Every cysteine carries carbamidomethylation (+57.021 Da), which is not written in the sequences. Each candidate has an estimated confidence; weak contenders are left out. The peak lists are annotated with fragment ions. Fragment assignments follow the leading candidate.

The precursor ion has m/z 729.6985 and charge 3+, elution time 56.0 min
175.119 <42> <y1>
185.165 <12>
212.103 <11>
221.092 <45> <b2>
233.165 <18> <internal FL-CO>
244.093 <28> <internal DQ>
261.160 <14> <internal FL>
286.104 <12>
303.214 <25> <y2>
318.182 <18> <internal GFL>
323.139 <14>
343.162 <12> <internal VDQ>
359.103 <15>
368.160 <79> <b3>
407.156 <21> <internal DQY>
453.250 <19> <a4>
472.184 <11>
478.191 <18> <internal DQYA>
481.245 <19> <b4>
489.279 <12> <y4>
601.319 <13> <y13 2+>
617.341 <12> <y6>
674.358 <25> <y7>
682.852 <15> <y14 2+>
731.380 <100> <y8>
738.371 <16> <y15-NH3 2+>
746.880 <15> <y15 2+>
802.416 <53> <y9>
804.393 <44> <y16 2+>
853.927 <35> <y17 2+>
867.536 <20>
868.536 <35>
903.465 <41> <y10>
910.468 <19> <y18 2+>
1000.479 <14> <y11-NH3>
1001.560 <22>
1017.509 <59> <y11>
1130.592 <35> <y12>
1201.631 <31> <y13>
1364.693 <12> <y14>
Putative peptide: YGFLVDQYALNTAGGGAGEKR (prob. 99%)
Theoretical neutral mass: 2186.0756 Da | Share of listed intensity explained: 86% | Backbone bonds with an ion: 17 of 20 | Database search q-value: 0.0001

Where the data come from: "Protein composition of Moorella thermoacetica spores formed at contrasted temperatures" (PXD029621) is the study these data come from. The biological source of the sample is Moorella thermoacetica ATCC 39073. Conditions of this sample: strain: ATCC 39073; material: spores; treatment: sporulation at 55 °C; medium: meat liver agar; extract: total spore protein extract. Enzyme: trypsin. Precursors were fragmented using HCD; instrument: Exactive Plus.